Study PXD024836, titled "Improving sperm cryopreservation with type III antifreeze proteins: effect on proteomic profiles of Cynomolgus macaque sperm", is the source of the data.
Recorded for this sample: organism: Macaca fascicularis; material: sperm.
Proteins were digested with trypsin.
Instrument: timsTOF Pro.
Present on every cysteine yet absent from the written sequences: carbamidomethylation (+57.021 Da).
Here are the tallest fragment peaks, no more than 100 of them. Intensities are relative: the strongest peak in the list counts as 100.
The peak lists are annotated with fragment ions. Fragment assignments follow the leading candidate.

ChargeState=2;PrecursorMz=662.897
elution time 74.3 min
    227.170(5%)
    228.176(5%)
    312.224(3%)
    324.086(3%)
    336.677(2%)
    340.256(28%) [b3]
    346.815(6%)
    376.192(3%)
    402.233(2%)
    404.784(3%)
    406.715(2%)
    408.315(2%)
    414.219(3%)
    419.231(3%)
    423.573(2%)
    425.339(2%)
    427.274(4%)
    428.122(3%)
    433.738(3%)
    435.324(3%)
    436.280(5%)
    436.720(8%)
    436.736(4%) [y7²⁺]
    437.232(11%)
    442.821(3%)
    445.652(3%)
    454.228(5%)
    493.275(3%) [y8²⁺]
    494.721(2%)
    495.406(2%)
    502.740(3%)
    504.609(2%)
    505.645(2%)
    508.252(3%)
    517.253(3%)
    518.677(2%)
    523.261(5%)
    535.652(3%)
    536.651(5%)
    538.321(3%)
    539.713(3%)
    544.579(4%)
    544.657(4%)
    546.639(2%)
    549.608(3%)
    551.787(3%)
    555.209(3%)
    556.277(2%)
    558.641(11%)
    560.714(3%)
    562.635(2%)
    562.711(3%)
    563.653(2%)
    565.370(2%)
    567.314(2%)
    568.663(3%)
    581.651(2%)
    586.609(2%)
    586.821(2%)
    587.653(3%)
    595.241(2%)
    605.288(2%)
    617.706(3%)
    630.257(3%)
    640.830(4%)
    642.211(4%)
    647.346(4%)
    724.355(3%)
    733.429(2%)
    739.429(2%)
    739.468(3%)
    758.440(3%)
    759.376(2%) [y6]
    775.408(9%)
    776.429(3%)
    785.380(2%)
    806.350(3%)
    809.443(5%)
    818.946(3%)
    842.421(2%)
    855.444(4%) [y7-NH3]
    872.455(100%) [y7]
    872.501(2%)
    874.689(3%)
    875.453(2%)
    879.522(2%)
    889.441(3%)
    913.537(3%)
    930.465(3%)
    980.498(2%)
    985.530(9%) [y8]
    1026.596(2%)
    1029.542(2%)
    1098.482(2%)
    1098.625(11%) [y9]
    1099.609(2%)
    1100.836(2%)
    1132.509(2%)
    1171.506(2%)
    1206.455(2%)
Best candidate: LLLILRDPSER
Reliability: 0.60
Runners-up: none
Precursor neutral mass: 1323.779 Da